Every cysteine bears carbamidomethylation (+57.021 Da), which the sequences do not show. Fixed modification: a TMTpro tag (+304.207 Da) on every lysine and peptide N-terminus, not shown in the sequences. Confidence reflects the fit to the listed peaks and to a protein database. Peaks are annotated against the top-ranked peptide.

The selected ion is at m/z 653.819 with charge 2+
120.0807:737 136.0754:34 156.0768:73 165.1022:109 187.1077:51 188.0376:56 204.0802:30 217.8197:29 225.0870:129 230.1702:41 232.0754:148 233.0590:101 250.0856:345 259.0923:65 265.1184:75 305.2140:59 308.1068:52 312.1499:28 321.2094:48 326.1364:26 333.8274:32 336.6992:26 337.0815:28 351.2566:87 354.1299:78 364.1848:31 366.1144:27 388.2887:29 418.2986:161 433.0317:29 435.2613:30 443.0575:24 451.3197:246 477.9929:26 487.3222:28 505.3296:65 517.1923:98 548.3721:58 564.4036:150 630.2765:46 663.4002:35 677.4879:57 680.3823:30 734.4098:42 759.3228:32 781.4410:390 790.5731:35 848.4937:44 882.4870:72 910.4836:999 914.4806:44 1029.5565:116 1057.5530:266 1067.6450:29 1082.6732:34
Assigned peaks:
250.0856	y2
418.2986	b1
505.3296	b2
781.4410	b4
910.4836	b5
1057.5530	b6
232.0754	y2-H2O
487.3222	b2-H2O
882.4870	a5
1029.5565	a6
259.0923	int. EE
308.1068	int. FC
120.0807	Imm-F
305.2140	intact tag
Interpretation: ISFEEFCA
How sure: fairly high
PTMs: only the fixed ones
Chemical formula: C53[13C]7H88N10[15N]2O18S
Calculated mass: 1305.6236 Da
Share of listed intensity explained: 61%
Source protein: Calcineurin subunit B type 1 (Ppp3r1, Q63810)
Position in protein: 148-155
Taxon: Mus musculus
Peptide ends: one end was not made by the enzyme

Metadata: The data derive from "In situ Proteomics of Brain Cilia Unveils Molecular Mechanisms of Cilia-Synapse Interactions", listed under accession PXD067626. Species sampled: Mus musculus. Sample conditions: extract: streptavidin-enriched biotinylated proteins; fraction: fraction 4. The enzyme used for digestion was trypsin. Fragmentation: HCD.